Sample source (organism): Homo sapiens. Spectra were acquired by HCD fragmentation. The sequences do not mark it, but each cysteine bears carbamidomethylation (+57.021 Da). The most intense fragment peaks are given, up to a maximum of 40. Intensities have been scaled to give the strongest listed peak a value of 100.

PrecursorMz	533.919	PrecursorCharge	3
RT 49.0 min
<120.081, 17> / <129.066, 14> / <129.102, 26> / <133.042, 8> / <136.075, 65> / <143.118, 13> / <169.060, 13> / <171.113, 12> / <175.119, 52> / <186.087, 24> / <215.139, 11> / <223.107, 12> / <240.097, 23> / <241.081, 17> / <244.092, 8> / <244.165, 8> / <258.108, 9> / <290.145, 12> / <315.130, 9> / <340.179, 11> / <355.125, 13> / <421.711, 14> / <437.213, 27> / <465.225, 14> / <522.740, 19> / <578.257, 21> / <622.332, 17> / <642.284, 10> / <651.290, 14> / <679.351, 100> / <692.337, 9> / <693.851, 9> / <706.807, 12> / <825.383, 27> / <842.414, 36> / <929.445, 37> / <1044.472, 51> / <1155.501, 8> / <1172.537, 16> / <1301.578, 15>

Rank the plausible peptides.
LGQEQDSYGGKFDR (99%)

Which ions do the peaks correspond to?
120.081 is Imm-F | 136.075 is Imm-Y | 143.118 is a2 | 171.113 is b2 | 175.119 is y1 | 186.087 is int. GQ | 240.097 is int. QE-H2O | 244.092 is int. QD | 258.108 is int. QE | 290.145 is y2 | 315.130 is int. GQE | 340.179 is y6++ | 421.711 is y7++ | 437.213 is y3 | 465.225 is y8++ | 522.740 is y9++ | 578.257 is y10-NH3++ | 622.332 is y5 | 642.284 is y11-H2O++ | 651.290 is y11++ | 679.351 is y6 | 706.807 is y12-NH3++ | 825.383 is y7-NH3 | 842.414 is y7 | 929.445 is y8 | 1044.472 is y9 | 1155.501 is y10-NH3 | 1172.537 is y10 | 1301.578 is y11